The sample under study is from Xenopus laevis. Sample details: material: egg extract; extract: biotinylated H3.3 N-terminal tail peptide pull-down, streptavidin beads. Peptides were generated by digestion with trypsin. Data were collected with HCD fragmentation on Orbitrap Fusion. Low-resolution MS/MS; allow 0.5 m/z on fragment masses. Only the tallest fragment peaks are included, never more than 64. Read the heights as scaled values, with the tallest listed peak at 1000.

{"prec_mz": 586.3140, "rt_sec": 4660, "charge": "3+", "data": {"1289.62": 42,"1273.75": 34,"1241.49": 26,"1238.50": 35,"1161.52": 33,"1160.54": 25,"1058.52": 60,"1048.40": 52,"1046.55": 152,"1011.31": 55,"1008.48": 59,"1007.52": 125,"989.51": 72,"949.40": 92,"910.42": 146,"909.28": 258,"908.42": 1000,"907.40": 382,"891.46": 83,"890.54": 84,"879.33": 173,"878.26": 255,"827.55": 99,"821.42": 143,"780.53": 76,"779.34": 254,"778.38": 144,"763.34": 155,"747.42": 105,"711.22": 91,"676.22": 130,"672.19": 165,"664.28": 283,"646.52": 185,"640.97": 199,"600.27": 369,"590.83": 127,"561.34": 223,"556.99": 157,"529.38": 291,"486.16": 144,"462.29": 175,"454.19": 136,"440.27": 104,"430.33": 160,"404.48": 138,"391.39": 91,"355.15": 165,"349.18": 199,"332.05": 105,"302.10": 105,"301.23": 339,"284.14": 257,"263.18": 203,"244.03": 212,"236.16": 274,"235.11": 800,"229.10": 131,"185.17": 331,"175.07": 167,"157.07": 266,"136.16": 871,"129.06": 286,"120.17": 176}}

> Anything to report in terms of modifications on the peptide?
Negative.

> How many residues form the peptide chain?
Length: 17 residues.

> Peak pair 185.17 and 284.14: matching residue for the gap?
The gap equals 98.97 and corresponds to valine (V), which has a residue mass of 99.07.

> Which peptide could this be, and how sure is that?
AIVAIENPADVCVISSR
Probability: 99%
Runners-up: none

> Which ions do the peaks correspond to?
157.07 (a2+ or y1-H2O+), 175.07 (y1+), 185.17 (b2+), 235.11 (b5++), 244.03 (y2-H2O+), 284.14 (b3+), 349.18 (y3+), 355.15 (b4+), 462.29 (y4+), 561.34 (y5+), 664.28 (y6+), 763.34 (y7+), 949.40 (y9+), 1046.55 (y10+), 1160.54 (y11+), 1289.62 (y12+)

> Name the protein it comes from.
Small ribosomal subunit protein uS2 (rpsa, Q3ZM03), residues 64 to 80; the same sequence is also encoded elsewhere (other genes: 3).

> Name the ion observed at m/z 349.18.
At m/z 349.18 the ion is y3+, which denotes the last 3 residues (SSR), charge 1+.